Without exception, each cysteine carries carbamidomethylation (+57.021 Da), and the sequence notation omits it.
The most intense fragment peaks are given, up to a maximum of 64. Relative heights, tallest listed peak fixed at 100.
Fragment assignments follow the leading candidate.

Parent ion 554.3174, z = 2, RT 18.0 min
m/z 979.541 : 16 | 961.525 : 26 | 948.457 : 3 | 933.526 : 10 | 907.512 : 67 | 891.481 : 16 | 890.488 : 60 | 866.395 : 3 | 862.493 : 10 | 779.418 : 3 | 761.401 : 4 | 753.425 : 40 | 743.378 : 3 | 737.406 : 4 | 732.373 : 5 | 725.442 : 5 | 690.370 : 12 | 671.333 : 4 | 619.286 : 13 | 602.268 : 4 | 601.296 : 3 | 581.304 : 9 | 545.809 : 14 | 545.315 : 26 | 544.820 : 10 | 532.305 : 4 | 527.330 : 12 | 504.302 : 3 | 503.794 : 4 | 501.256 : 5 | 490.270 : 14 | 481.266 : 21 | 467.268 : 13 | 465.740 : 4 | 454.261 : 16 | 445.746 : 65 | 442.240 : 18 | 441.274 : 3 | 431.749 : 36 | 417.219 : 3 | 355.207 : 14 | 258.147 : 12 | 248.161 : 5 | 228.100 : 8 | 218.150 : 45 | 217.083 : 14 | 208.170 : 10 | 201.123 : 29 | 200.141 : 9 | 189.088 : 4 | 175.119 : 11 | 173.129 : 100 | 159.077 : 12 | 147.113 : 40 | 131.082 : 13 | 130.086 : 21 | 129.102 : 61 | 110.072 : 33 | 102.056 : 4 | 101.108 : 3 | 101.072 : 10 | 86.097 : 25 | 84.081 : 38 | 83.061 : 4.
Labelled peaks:
147.11: y1
218.15: y2
355.21: y3
581.30: y5
737.41: y6
907.51: y8
454.26: y8^2
503.79: y9^2
201.12: b2
258.15: b3
527.33: b5
753.43: b7
890.49: b8
445.75: b8^2
961.53: b9
481.27: b9^2
129.10: y1-H2O
130.09: y1-NH3
200.14: y2-H2O
173.13: a2
862.49: a8
933.53: a9
545.32: prec-H2O^2
545.81: prec-NH3^2
84.08: immonium K-NH3
86.10: immonium L/I
101.11: immonium K
102.06: immonium E
110.07: immonium H
Best match: TVGLRPEHAK
How sure: 0.99
Modified residues: none
Chemical formula: C48H82N16O14
Calculated mass: 1106.6196 Da
Intensity explained: 73%
Measured neutral mass: 1106.620 Da
Order not shown by the fragments: P6-E7

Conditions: Species: Burkholderia sp. H5.7(2011). The sample: strain: SRS-46; genome: SAMN08567954; material: cells; treatment: untreated (no uranium); dose: 0 µM uranium; time: 1 day; medium: 4 M medium with 0.04% yeast extract. Digestion enzyme: trypsin. Acquisition instrument: Q Exactive.